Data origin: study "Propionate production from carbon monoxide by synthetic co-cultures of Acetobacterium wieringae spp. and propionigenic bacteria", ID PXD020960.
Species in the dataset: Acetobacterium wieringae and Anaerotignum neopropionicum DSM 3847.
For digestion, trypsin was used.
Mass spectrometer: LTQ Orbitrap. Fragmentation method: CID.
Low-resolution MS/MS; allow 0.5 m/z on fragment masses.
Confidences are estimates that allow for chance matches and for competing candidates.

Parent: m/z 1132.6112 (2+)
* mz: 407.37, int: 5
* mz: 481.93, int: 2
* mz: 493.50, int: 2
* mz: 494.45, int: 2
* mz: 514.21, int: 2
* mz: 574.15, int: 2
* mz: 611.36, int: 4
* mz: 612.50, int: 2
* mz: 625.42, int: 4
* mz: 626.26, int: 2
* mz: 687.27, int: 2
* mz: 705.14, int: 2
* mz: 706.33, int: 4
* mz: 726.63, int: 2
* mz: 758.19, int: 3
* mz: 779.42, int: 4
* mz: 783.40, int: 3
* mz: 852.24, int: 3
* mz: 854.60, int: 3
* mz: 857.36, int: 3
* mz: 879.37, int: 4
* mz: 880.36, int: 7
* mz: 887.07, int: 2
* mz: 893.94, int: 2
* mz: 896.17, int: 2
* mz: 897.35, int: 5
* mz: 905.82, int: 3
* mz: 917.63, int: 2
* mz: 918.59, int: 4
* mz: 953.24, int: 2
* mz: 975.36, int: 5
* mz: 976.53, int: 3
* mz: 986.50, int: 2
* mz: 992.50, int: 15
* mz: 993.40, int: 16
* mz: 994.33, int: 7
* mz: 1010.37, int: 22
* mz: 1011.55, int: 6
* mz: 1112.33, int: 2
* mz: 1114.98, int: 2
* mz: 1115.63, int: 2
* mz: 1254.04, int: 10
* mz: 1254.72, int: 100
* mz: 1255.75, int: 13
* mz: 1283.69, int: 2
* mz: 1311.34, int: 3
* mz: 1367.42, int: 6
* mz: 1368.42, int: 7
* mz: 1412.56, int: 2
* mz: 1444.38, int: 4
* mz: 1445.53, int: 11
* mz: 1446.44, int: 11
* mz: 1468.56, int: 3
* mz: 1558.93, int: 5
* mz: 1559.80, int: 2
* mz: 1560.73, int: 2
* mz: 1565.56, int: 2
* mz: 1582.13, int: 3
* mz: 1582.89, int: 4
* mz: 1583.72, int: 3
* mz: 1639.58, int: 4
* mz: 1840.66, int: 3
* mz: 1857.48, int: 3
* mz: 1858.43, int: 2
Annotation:
y3	407.37
y5	625.42
y7	852.24
y11	1254.72
y13	1468.56
y14	1582.89
b8	897.35
b9	1010.37
b13	1412.56
b7-NH3	779.42
b8-H2O	879.37
b8-NH3	880.36
b9-H2O	992.50
b9-NH3	993.40
y5 13C	626.26
b9-NH3 13C	994.33
b9 13C	1011.55
y11 13C	1255.75
y14 13C	1583.72
Possible peptides:
1. ILINEVNTLPGFTNISMYPK | probable
Mods: none | Molecular formula: C104H166N24O30S | Calculated mass: 2263.1922 Da | Matched intensity: 60% | Cleavages seen: 7 of 19 | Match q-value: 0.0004 | Residues the ladder does not order: I1-V6, P10-T13, N14-I15, S16-M17, Y18-K20